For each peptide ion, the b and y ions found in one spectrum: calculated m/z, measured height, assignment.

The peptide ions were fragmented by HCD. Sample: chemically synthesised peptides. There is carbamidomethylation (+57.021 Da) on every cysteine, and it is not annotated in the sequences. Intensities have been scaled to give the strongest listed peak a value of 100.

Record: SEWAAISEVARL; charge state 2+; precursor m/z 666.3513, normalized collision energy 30
132.1019	14	y1
217.0819	24	b2
288.2030	8	y2
359.2401	10	y3
403.1612	36	b3
458.3085	16	y4
474.1983	29	b4
545.2354	25	b5
558.3140	4	y10++
587.3511	15	y5
658.3195	6	b6
674.3832	100	y6
787.4672	68	y7
858.5043	89	y8
929.5414	62	y9
1115.6207	20	y10

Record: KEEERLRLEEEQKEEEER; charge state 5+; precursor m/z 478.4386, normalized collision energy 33
175.1190	100	y1
217.1057	2	y3++
258.1448	5	b2
304.1616	49	y2
393.2112	2	b6++
410.1958	12	y6++
433.2041	46	y3
481.2476	21	b11+++
516.2300	5	b4
523.9338	12	b12+++
562.2467	91	y4
656.8464	12	b10++
691.2893	44	y5
721.3677	42	b11++
785.4152	14	b6

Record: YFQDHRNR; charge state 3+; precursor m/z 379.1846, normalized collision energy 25
175.1190	13	y1
289.1619	3	y2
291.6646	80	y4++
311.1390	4	b2
349.1781	6	y5++
413.2073	69	y6++
486.7415	100	y7++
554.2245	3	b4

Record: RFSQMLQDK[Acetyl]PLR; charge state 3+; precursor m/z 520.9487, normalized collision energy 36
175.1190	24	y1
193.1315	3	y3++
260.1373	2	b4++
278.1843	2	y4++
288.2030	5	y2
304.1768	4	b2
385.2558	52	y3
391.2088	10	b3
519.2674	100	b4
555.3613	72	y4
650.3079	95	b5
670.3882	59	y5
763.3920	21	b6
798.4468	69	y6
891.4506	1	b7
911.5309	14	y7
1006.4775	10	b8
1176.5830	1	b9

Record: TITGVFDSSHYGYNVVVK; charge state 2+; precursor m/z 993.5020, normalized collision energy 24
147.1128	15	y1
215.1390	18	b2
246.1812	35	y2
316.1867	6	b3
345.2496	24	y3
373.2082	16	b4
444.3181	6	y4
472.2766	13	b5
558.3610	10	y5
619.3450	4	b6
684.3331	4	y12++
714.8251	5	b13++
721.4243	12	y6
734.3719	7	b7
757.8674	38	y13++
771.8466	22	b14++
778.4457	26	y7
807.4016	13	y14++
821.3808	42	b15++
835.9123	27	y15++
870.9150	15	b16++
886.4361	100	y16++
920.4492	9	b17++
941.5091	20	y8
942.9781	5	y17++
1045.4949	9	b10
1078.5680	14	y9
1165.6000	14	y10
1208.5582	21	b11
1252.6321	26	y11
1265.5797	25	b12
1367.6591	29	y12
1428.6431	8	b13
1514.7274	55	y13
1542.6859	9	b14
1613.7958	5	y14
1641.7544	21	b15
1670.8173	8	y15
1740.8228	19	b16
1771.8650	6	y16
1839.8912	6	b17

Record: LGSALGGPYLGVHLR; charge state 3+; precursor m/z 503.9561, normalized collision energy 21
171.1128	12	b2
175.1190	1	y1
258.1448	6	b3
288.2030	1	y2
329.1819	12	b4
425.2619	5	y3
442.2660	12	b5
477.7796	8	y8++
499.2875	2	b6
506.2903	18	y9++
524.3303	2	y4
534.8011	100	y10++
581.3518	11	y5
591.3431	46	y11++
626.8617	16	y12++
670.3777	28	y13++
694.4359	2	y6
698.8884	33	y14++
816.4250	2	b9
954.5519	1	y8
1068.5948	1	y10

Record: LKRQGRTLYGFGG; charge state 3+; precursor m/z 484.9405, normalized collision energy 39
133.0608	87	y2
242.1863	3	b2
280.1292	4	y3
370.2379	8	b6++
398.2874	2	b3
420.7617	6	b7++
477.3038	12	b8++
558.8354	12	b9++
583.3674	1	b5
587.3462	100	b10++
660.8804	5	b11++
689.3911	2	b12++
1173.6851	1	b10

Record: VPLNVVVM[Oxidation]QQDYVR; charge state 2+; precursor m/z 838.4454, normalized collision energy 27
175.1190	17	y1
197.1284	30	b2
274.1874	9	y2
310.2125	13	b3
424.2554	76	b4
437.2507	25	y3
523.3239	80	b5
552.2776	9	y4
622.3923	37	b6
680.3362	12	y5
721.4607	9	b7
788.9113	59	y13++
808.3948	30	y6
955.4302	40	y7
1054.4987	85	y8
1153.5670	100	y9
1252.6354	20	y10
1366.6783	37	y11
1479.7625	14	y12

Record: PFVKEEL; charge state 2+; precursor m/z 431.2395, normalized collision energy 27
132.1019	90	y1
245.1284	60	b2
344.1969	20	b3
365.6921	20	b6++
518.2820	90	y4
617.3505	100	y5
730.3770	20	b6
764.4189	100	y6

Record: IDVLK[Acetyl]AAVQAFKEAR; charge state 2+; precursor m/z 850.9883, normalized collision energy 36
175.1190	11	y1
229.1183	29	b2
246.1561	20	y2
328.1867	49	b3
375.1987	7	y3
441.2708	6	b4
503.2936	6	y4
630.8566	6	y11++
650.3621	11	y5
682.4134	2	b6
687.3986	2	y12++
721.3992	18	y6
753.4505	2	b7
849.4577	31	y7
948.5261	31	y8
1019.5632	53	y9
1090.6003	100	y10
1260.7059	43	y11
1373.7899	10	y12

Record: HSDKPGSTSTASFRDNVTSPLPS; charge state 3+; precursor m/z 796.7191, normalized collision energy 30
203.1026	100	y2
225.0982	7	b2
316.1867	2	y3
340.1252	6	b3
413.2395	3	y4
468.2201	7	b4
844.8848	2	b16++
894.4190	3	b17++
944.9428	3	b18++
988.4589	10	b19++
1036.9852	2	b20++
1093.5272	22	b21++

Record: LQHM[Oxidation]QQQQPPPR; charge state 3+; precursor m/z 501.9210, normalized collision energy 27
233.6423	17	y4++
242.1499	3	b2
272.1717	3	y2
327.6550	2	b5++
369.2245	10	y3
379.2088	2	b3
391.6843	10	b6++
455.7136	20	b7++
466.2773	100	y4
519.7429	16	b8++
526.2442	2	b4
594.3358	14	y5
631.8066	2	y10++
654.3028	5	b5
722.3944	5	y6
782.3614	8	b6
910.4200	7	b7
1038.4785	4	b8

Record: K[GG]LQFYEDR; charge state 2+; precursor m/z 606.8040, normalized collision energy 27
175.1190	11	y1
290.1459	15	y2
356.2292	31	b2
419.1885	14	y3
484.2878	28	b3
582.2518	29	y4
631.3562	10	b4
729.3203	56	y5
794.4196	5	b5
857.3788	100	y6
923.4622	4	b6
970.4629	22	y7
1038.4891	3	b7

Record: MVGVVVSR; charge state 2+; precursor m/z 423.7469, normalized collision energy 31
175.1190	12	y1
231.1162	14	b2
262.1510	3	y2
288.1376	10	b3
361.2194	6	y3
387.2061	1	b4
460.2878	20	y4
559.3562	5	y5
616.3777	100	y6
715.4461	17	y7